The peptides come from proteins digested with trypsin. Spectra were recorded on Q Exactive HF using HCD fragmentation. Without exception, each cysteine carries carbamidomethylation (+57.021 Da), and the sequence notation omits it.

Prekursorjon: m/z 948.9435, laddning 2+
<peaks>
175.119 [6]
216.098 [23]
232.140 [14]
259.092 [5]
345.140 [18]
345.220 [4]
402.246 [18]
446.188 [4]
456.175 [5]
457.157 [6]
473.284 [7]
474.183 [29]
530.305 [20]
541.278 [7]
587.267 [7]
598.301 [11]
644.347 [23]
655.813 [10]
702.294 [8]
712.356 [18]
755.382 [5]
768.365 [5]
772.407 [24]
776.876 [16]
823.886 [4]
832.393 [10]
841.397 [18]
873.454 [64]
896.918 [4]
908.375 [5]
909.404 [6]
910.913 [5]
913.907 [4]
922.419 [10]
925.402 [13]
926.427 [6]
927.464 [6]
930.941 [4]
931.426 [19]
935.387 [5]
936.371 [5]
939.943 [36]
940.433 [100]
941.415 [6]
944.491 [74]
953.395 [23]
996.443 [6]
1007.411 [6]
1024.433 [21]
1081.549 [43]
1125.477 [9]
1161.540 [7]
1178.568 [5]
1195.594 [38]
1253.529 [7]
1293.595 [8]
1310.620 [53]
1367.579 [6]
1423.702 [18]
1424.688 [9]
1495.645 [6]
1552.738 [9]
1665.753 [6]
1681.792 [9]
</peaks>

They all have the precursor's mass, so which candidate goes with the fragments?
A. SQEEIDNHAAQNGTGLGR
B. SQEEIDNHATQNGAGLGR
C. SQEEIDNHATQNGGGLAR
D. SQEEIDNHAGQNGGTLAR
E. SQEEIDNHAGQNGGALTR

Best fit: B
The counts of b and y ions that match are 27 for A, 33 for B, 29 for C, 22 for D and 22 for E.

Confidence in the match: 99%
Marked peaks: parent-NH3++ = 940.433; y10 = 944.491; y9 = 873.454; y13 = 1310.620; y11 = 1081.549; y12 = 1195.594; parent-H2O++ = 939.943; b4 = 474.183; y8 = 772.407; y7 = 644.347; b8 = 953.395; b2 = 216.098; b9 = 1024.433; y6 = 530.305; y14++ = 712.356; y16++ = 841.397; b3 = 345.140; y14 = 1423.702; y4 = 402.246; y15++ = 776.876; y2 = 232.140; a8 = 925.402; y12++ = 598.301; y16-H2O++ = 832.393; y13++ = 655.813; b10 = 1125.477; y15 = 1552.738; y16 = 1681.792; b6 = 702.294; y13-NH3 = 1293.595; y11++ = 541.278; b11 = 1253.529; y5 = 473.284; b5 = 587.267; y1 = 175.119; b14 = 1495.645; a9 = 996.443; y10-NH3 = 927.464; b4-NH3 = 457.157; b9-NH3 = 1007.411; b16 = 1665.753; b12 = 1367.579; y15-NH3++ = 768.365; b4-H2O = 456.175; y12-NH3 = 1178.568; EE internal = 259.092; b8-H2O = 935.387; b8-NH3 = 936.371; y8-NH3 = 755.382; y17-NH3++ = 896.918; a4 = 446.188